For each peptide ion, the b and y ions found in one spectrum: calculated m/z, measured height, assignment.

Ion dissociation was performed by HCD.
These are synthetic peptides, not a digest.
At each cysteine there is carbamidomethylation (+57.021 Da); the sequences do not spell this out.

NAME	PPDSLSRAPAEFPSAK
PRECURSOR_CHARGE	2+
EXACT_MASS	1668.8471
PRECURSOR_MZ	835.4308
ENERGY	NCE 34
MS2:
147.113 | 1.000 = y1
218.150 | 0.535 = y2
402.235 | 0.960 = y4
549.303 | 0.355 = y5
561.283 | 0.305 = b11++
634.817 | 0.512 = b12++
680.865 | 0.293 = y13++
726.859 | 0.248 = b14++
753.389 | 0.450 = b7
762.378 | 0.288 = b15++
786.904 | 0.637 = y15++
1121.559 | 0.712 = b11
1268.627 | 0.483 = b12
1360.722 | 0.249 = y13
1572.802 | 0.244 = y15

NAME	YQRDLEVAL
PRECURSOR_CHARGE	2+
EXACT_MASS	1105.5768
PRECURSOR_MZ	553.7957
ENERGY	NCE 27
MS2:
132.102 | 0.301 = y1
203.139 | 0.535 = y2
292.129 | 0.023 = b2
302.207 | 0.034 = y3
338.674 | 0.020 = b5++
403.196 | 0.199 = b6++
448.230 | 0.021 = b3
452.730 | 0.201 = b7++
488.248 | 0.071 = b8++
563.257 | 0.035 = b4
676.341 | 0.077 = b5
805.384 | 1.000 = b6
815.462 | 0.044 = y7
904.452 | 0.931 = b7
943.521 | 0.012 = y8
975.489 | 0.455 = b8

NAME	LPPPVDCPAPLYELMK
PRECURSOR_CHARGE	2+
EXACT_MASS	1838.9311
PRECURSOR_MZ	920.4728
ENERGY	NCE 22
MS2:
147.113 | 0.020 = y1
211.144 | 0.317 = b2
278.153 | 0.030 = y2
308.197 | 0.039 = b3
391.237 | 0.028 = y3
619.345 | 0.135 = b6
779.376 | 0.025 = b7
815.404 | 1.000 = y14++
863.931 | 0.598 = y15++
1061.570 | 0.069 = y9
1221.601 | 0.136 = y10
1532.749 | 0.029 = y13
1629.802 | 0.143 = y14

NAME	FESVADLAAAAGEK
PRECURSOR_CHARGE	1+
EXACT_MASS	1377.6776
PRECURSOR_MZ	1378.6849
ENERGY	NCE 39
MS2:
147.113 | 0.379 = y1
276.155 | 0.124 = y2
277.118 | 1.000 = b2
333.177 | 0.542 = y3
364.150 | 0.743 = b3
404.214 | 0.713 = y4
475.251 | 0.560 = y5
534.256 | 0.079 = b5
546.288 | 0.450 = y6
617.325 | 0.322 = y7
649.283 | 0.164 = b6
730.409 | 0.109 = y8
762.367 | 0.052 = b7
845.436 | 0.063 = y9

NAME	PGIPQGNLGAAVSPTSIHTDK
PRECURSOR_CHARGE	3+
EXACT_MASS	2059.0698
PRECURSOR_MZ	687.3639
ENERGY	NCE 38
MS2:
147.113 | 0.771 = y1
155.081 | 0.340 = b2
262.140 | 0.115 = y2
268.166 | 0.180 = b3
363.187 | 0.281 = y3
401.209 | 0.211 = y7++
449.735 | 0.430 = y8++
493.251 | 0.220 = y9++
500.246 | 1.000 = y4
613.330 | 0.182 = y5
664.341 | 0.876 = b7
700.362 | 0.415 = y6
801.410 | 0.452 = y7
834.447 | 0.656 = b9
848.437 | 0.261 = y17++
898.463 | 0.931 = y8
905.484 | 0.706 = b10
976.521 | 0.670 = b11
985.495 | 0.760 = y9
1084.563 | 0.156 = y10
1155.600 | 0.107 = y11

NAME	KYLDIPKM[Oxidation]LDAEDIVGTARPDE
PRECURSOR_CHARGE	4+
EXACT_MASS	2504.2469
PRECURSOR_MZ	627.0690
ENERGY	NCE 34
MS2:
148.060 | 0.935 = y1
263.087 | 0.036 = y2
292.166 | 0.058 = b2
360.140 | 0.103 = y3
373.177 | 0.037 = y7++
405.250 | 0.053 = b3
516.241 | 0.060 = y4
520.277 | 0.104 = b4
559.818 | 0.026 = b9++
587.278 | 0.167 = y5
617.331 | 0.153 = b10++
633.361 | 0.325 = b5
652.850 | 0.062 = b11++
688.326 | 0.143 = y6
717.371 | 0.099 = b12++
730.413 | 0.068 = b6
745.348 | 1.000 = y7
748.396 | 0.032 = b20+++
774.884 | 0.698 = b13++
831.426 | 0.122 = b14++
844.416 | 0.203 = y8
909.471 | 0.068 = b16++
993.496 | 0.030 = y18++
995.514 | 0.054 = b18++
1073.564 | 0.035 = b19++

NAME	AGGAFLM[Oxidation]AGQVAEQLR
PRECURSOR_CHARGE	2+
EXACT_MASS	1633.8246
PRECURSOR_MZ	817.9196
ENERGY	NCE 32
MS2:
129.066 | 0.027 = b2
175.119 | 0.194 = y1
186.087 | 0.260 = b3
257.124 | 0.400 = b4
288.203 | 0.099 = y2
404.193 | 0.318 = b5
416.262 | 0.207 = y3
486.267 | 0.006 = y9++
517.277 | 0.156 = b6
545.304 | 0.204 = y4
559.785 | 0.061 = y10++
616.341 | 0.563 = y5
664.312 | 0.111 = b7
689.861 | 0.025 = y12++
715.410 | 0.313 = y6
725.380 | 0.005 = y13++
735.349 | 0.054 = b8
753.890 | 0.006 = y14++
792.371 | 0.018 = b9
843.468 | 0.174 = y7
900.490 | 0.889 = y8
920.429 | 0.024 = b10
971.527 | 1.000 = y9
1019.498 | 0.029 = b11
1090.535 | 0.007 = b12
1118.562 | 0.543 = y10
1219.578 | 0.006 = b13
1231.646 | 0.272 = y11
1378.715 | 0.062 = y12

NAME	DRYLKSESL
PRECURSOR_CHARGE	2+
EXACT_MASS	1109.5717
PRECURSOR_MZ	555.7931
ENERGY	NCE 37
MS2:
132.102 | 0.457 = y1
219.134 | 0.692 = y2
272.135 | 0.329 = b2
382.208 | 0.259 = b6++
435.199 | 0.304 = b3
446.730 | 0.179 = b7++
490.246 | 0.143 = b8++
498.280 | 0.106 = y8++
548.283 | 1.000 = b4
563.304 | 0.089 = y5
676.378 | 0.936 = b5
676.388 | 0.936 = y6
763.410 | 0.199 = b6
892.452 | 0.249 = b7

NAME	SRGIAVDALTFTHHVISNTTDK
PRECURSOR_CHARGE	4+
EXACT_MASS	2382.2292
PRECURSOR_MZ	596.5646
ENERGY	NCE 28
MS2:
147.113 | 0.129 = y1
350.193 | 0.096 = b7++
385.711 | 0.107 = b8++
414.246 | 0.054 = b4
467.237 | 0.031 = y12+++
485.283 | 0.356 = b5
492.777 | 0.052 = b10++
500.920 | 0.096 = y13+++
507.764 | 0.047 = y9++
535.955 | 0.022 = b15+++
538.614 | 0.076 = y14+++
562.293 | 0.056 = y15+++
576.294 | 0.124 = y10++
578.278 | 0.098 = y5
584.352 | 0.140 = b6
600.636 | 0.072 = y16+++
626.818 | 0.113 = y11++
665.310 | 0.093 = y6
674.357 | 0.029 = b19+++
699.378 | 0.389 = b7
700.352 | 0.422 = y12++
750.876 | 1.000 = y13++
753.894 | 0.050 = b14++
770.416 | 0.544 = b8
778.394 | 0.133 = y7
807.418 | 0.324 = y14++
842.936 | 0.147 = y15++
877.463 | 0.077 = y8
883.500 | 0.079 = b9
900.450 | 0.214 = y16++
1014.521 | 0.055 = y9

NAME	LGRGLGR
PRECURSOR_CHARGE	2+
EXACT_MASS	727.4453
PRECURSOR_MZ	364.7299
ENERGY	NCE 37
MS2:
175.119 | 0.807 = y1
232.140 | 0.240 = y2
308.188 | 0.326 = y6++
384.235 | 0.169 = b4
402.246 | 1.000 = y4
554.341 | 0.190 = b6

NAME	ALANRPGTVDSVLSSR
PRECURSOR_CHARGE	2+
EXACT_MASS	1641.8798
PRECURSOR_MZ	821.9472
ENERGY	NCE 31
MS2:
175.119 | 0.284 = y1
185.128 | 0.141 = b2
256.166 | 0.063 = b3
262.151 | 0.054 = y2
349.183 | 0.093 = y3
370.208 | 0.034 = b4
462.267 | 0.057 = y4
526.310 | 0.385 = b5
541.783 | 0.078 = b11++
559.296 | 0.115 = y11++
561.336 | 0.023 = y5
637.347 | 0.063 = y12++
648.367 | 1.000 = y6
694.368 | 0.062 = y13++
729.887 | 0.043 = y14++
734.891 | 0.017 = b15++
763.394 | 0.110 = y7
781.432 | 0.023 = b8
862.463 | 0.081 = y8
880.500 | 0.035 = b9
963.511 | 0.046 = y9
995.527 | 0.811 = b10
1020.532 | 0.061 = y10
1082.559 | 0.107 = b11
1117.585 | 0.984 = y11
1181.627 | 0.161 = b12
1294.711 | 0.130 = b13
1381.743 | 0.051 = b14
1468.775 | 0.072 = b15

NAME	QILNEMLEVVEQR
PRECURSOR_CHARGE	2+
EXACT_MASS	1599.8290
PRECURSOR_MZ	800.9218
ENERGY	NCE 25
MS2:
175.119 | 0.115 = y1
242.150 | 0.711 = b2
303.178 | 0.311 = y2
355.234 | 0.297 = b3
432.220 | 0.770 = y3
469.277 | 0.105 = b4
531.289 | 0.696 = y4
598.320 | 0.200 = b5
623.808 | 0.053 = y10++
630.357 | 0.573 = y5
680.350 | 0.116 = y11++
729.360 | 0.174 = b6
736.893 | 0.010 = y12++
759.400 | 0.951 = y6
842.444 | 0.090 = b7
872.484 | 1.000 = y7
971.487 | 0.112 = b8
1003.524 | 0.914 = y8
1070.555 | 0.130 = b9
1132.567 | 0.410 = y9
1169.623 | 0.096 = b10
1246.610 | 0.734 = y10
1298.666 | 0.034 = b11
1359.694 | 0.927 = y11
1472.778 | 0.012 = y12

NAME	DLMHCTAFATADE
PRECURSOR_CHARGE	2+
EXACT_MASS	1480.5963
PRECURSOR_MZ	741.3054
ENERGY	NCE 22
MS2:
148.060 | 0.261 = y1
229.118 | 0.025 = b2
263.087 | 1.000 = y2
334.124 | 0.450 = y3
360.159 | 0.027 = b3
435.172 | 0.554 = y4
488.704 | 0.111 = b8++
497.218 | 0.037 = b4
506.209 | 0.418 = y5
524.223 | 0.304 = b9++
574.747 | 0.414 = b10++
610.265 | 0.135 = b11++
653.278 | 0.178 = y6
657.248 | 0.034 = b5
667.779 | 0.194 = b12++
724.315 | 0.032 = y7
758.296 | 0.103 = b6
829.333 | 0.465 = b7
976.402 | 0.763 = b8
1047.439 | 0.948 = b9
1122.452 | 0.011 = y10
1148.486 | 0.382 = b10
1219.523 | 0.308 = b11
1334.550 | 0.084 = b12

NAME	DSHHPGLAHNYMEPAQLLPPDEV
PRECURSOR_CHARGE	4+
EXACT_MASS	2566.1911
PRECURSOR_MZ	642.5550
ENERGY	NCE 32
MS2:
118.086 | 0.553 = y1
203.066 | 0.016 = b2
247.129 | 0.050 = y2
340.125 | 0.101 = b3
362.156 | 0.028 = y3
410.520 | 0.036 = b11+++
459.209 | 0.162 = y4
477.184 | 0.230 = b4
497.214 | 0.096 = b13+++
529.565 | 0.174 = b14+++
533.744 | 0.094 = b10++
553.244 | 0.027 = b15+++
556.261 | 1.000 = y5
595.930 | 0.030 = b16+++
615.276 | 0.217 = b11++
669.345 | 0.037 = y6
680.796 | 0.145 = b12++
745.318 | 0.718 = b13++
793.844 | 0.082 = b14++
815.379 | 0.056 = b8
829.362 | 0.268 = b15++
893.392 | 0.420 = b16++
949.934 | 0.188 = b17++
1006.476 | 0.040 = b18++